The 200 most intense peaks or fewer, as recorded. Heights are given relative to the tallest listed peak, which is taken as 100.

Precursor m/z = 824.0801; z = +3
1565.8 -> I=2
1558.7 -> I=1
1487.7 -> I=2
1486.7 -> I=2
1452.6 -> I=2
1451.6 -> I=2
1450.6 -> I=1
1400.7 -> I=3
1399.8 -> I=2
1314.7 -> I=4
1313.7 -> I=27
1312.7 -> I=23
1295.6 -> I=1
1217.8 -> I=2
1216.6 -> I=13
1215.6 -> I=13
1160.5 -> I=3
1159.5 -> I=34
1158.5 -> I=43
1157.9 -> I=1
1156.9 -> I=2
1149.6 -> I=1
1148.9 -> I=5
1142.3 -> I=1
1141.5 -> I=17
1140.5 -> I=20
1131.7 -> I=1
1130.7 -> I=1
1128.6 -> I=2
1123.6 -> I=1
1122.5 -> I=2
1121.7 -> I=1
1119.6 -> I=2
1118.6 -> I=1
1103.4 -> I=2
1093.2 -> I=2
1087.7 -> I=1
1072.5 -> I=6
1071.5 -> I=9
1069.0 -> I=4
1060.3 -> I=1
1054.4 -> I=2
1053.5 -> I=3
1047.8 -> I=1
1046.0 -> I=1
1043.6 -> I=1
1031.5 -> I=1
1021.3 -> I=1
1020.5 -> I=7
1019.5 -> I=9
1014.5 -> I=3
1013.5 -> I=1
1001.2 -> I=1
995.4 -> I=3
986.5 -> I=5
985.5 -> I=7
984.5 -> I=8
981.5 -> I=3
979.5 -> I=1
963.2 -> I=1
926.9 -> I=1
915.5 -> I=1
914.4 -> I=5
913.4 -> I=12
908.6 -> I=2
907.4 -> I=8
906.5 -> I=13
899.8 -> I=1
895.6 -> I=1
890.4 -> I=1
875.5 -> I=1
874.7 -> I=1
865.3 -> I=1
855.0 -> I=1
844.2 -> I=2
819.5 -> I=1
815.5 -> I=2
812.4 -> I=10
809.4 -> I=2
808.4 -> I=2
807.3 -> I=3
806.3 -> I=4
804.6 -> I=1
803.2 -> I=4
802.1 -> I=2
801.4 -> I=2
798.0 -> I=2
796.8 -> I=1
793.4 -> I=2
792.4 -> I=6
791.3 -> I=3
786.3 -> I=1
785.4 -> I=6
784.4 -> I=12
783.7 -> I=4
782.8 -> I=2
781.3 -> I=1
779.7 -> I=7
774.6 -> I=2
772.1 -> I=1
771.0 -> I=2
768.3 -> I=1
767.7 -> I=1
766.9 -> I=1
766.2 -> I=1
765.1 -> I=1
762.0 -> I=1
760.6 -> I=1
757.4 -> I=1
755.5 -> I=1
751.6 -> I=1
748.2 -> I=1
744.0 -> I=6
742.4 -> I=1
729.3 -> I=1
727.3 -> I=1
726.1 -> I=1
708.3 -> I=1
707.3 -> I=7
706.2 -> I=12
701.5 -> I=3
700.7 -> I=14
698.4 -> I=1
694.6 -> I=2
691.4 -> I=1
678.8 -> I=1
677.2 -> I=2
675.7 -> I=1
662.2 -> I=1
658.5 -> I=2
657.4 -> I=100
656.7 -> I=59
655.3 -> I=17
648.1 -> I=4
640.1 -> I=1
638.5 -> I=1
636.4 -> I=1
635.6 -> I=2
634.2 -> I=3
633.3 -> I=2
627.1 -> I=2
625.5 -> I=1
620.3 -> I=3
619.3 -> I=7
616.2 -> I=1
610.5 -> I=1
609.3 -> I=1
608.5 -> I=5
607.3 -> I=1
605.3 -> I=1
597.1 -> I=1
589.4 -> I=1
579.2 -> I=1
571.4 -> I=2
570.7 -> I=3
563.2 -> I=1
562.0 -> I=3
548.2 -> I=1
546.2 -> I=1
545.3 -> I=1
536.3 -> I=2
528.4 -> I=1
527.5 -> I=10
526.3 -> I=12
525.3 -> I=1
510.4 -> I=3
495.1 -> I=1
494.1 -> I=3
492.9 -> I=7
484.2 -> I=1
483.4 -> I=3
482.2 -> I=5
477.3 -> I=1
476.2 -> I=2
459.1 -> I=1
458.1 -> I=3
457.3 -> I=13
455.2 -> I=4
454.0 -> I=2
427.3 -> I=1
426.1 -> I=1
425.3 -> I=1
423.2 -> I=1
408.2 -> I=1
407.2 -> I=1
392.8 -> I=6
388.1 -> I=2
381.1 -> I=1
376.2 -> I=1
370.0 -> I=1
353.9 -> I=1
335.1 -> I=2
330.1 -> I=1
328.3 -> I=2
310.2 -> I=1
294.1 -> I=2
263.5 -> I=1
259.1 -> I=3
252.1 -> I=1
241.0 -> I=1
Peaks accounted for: b3+ (455.2) | b7++ (457.3) | y3+ (482.2) | y8++ (510.4) | b4+ (526.3) | b10-H2O++ (570.7) | y10++ (608.5) | y4+ (619.3) | y4+ isotope (620.3) | b5+ (655.3) | y11++ (656.7) | y12++ (700.7) | y5+ (706.2) | y5+ isotope (707.3) | y13++ (744.0) | b6+ (784.4) | b6+ isotope (785.4) | y6-H2O+ (801.4) | y7+ (906.5) | y7+ isotope (907.4) | b7+ (913.4) | b7+ isotope (914.4) | b8+ (984.5) | y8+ (1019.5) | y8+ isotope (1020.5) | b9-H2O+ (1053.5) | b9-H2O+ isotope (1054.4) | b9+ (1071.5) | b9+ isotope (1072.5) | b10+ (1158.5) | b10+ isotope (1159.5) | y10+ (1215.6) | y11+ (1312.7) | y12+ (1399.8) | b13+ (1451.6) | b13+ isotope (1452.6)
Top hit: (tmt)-GPAAEEEASSPPVLSLSHFC(cam)R
Confidence: 99%
Could also be: n/a
Mods: a TMT 6/10/11-plex tag on the N-terminus and carbamidomethylation on C20
Formula: C104[13C]4H169N28[15N]O35S
Calculated mass: 2469.2161 Da
Share of listed intensity explained: 46%
Source protein: Abnormal spindle-like microcephaly-associated protein (ASPM, Q8IZT6)
Position in protein: 26-46
Taxon: Homo sapiens
Measured neutral mass: 2469.218 Da
Order taken from the database: G1-A3, P12-V13, S15-L16, F19-R21

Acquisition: Organism: Homo sapiens. Conditions of this sample: run type: fraction series; strain: Jurkat; material: cells; health: T-cell acute lymphoblastic leukemia cell line; time: 4 hours; tmt channels: vehicle (DMSO) x3, ALV1 1 µM, ALV2 1 µM; fraction: 6. Protease used: trypsin. MS instrument: Orbitrap Fusion Lumos | fragmentation: CID. Low-resolution MS/MS; allow 0.5 m/z on fragment masses.